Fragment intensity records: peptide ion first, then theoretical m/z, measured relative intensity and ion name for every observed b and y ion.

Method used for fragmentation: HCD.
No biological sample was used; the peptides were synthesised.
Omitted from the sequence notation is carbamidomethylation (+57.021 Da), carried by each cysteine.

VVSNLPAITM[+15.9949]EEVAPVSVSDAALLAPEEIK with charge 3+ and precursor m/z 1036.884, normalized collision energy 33
147.113 8 y1
199.144 11 b2
260.197 11 y2
286.176 5 b3
389.239 9 y3
400.219 8 b4
513.303 31 b5
518.282 4 y4
615.335 100 y5
681.393 7 b7
686.372 72 y6
794.477 17 b8
799.456 40 y7
912.540 20 y8
983.577 19 y9
1042.560 3 b10
1054.614 14 y10
1169.641 12 y11
1171.603 4 b11
1256.673 26 y12
1300.645 7 b12
1355.742 7 y13
1399.714 7 b13
1442.774 16 y14
1470.751 14 b14
1638.895 19 y16

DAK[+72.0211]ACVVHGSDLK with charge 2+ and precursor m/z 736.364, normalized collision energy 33
147.113 32 y1
187.071 9 b2
260.197 47 y2
387.187 100 b3
458.225 19 b4
462.256 5 y4
519.277 30 y5
656.336 56 y6
755.405 43 y7
854.473 22 y8
1010.472 9 b9

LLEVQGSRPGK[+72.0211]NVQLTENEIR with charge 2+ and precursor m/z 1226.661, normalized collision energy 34
175.119 87 y1
227.175 32 b2
288.203 89 y2
356.218 38 b3
455.286 14 b4
531.289 55 y4
660.331 16 y5
761.379 15 y6
874.463 17 y7
883.500 60 b8
935.492 12 y16²⁺
1002.521 14 y8
1049.056 88 y18²⁺
1215.633 21 y10
1450.801 14 b13
1569.823 100 y13
1578.860 14 b14
1691.944 18 b15
1922.034 19 b17

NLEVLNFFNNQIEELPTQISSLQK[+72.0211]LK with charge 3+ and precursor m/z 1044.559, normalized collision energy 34
147.113 10 y1
228.134 67 b2
260.197 14 y2
357.177 43 b3
456.245 23 b4
460.313 24 y3
569.329 10 b5
588.372 18 y4
657.885 8 y11²⁺
788.488 20 y6
830.441 17 b7
875.520 72 y7
988.604 35 y8
1217.710 12 y10
1314.763 100 y11

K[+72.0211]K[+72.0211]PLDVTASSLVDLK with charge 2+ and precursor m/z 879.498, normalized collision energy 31
147.113 30 y1
260.197 5 y2
375.224 14 y3
401.239 100 b2
474.292 1 y4
574.314 2 y11²⁺
587.376 7 y5
611.376 3 b4
674.408 4 y6
679.382 25 y13²⁺
761.440 5 y7
779.440 4 y14²⁺
825.472 1 b6
832.477 8 y8
926.519 2 b7
933.525 12 y9
1032.594 15 y10
1147.620 10 y11
1260.705 6 y12
1357.757 89 y13
1611.884 1 b14

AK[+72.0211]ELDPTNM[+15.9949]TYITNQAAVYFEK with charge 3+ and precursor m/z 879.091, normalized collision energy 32
147.113 36 y1
272.160 100 b2
315.161 8 b5²⁺
401.203 46 b3
414.211 17 b7²⁺
423.224 25 y3
535.269 16 y9²⁺
544.750 3 b9²⁺
586.287 30 y4
629.314 15 b5
642.335 2 y11²⁺
756.393 16 y6
827.415 45 b7
827.430 45 y7
840.893 13 b14²⁺
940.441 3 b16²⁺
955.454 4 y16²⁺
955.488 3 y8
1025.494 2 b18²⁺
1061.494 8 y18²⁺
1069.531 13 y9
1088.493 12 b9
1170.579 52 y10
1180.559 4 b20²⁺
1283.663 13 y11
1465.688 3 b12

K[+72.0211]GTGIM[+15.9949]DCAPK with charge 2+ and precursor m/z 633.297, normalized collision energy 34
147.113 97 y1
244.166 73 y2
258.145 100 b2
359.193 78 b3
416.214 20 b4
529.298 15 b5

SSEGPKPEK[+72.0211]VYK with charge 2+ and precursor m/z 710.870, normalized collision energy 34
147.113 61 y1
175.071 16 b2
304.114 4 b3
310.176 97 y2
361.135 7 b4
409.245 13 y3
418.232 3 y6²⁺
506.751 19 b9²⁺
530.805 8 y8²⁺
559.316 48 y9²⁺
586.283 13 b6
609.361 17 y4
623.838 19 y10²⁺
667.354 17 y11²⁺
738.403 4 y5
812.378 14 b8
835.456 100 y6
963.551 7 y7
1012.495 47 b9
1060.604 20 y8
1111.563 58 b10
1117.625 22 y9
1246.668 8 y10
1274.626 15 b11

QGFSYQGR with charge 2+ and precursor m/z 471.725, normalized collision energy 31
175.119 100 y1
186.087 10 b2
232.140 29 y2
262.135 4 y4²⁺
305.651 3 y5²⁺
333.156 6 b3
360.199 34 y3
407.696 1 y7²⁺
523.262 34 y4
610.294 55 y5
757.363 37 y6
814.384 14 y7

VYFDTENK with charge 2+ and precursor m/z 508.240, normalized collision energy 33
147.113 13 y1
261.156 42 y2
263.139 23 b2
390.198 9 y3
491.246 39 y4
606.273 35 y5
753.341 100 y6
916.405 37 y7

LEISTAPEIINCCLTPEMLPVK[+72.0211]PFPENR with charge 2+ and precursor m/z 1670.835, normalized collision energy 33
175.119 20 y1
289.162 17 y2
515.257 25 y4
759.378 100 y6
959.495 26 y7
1155.616 83 y9
1625.836 28 y13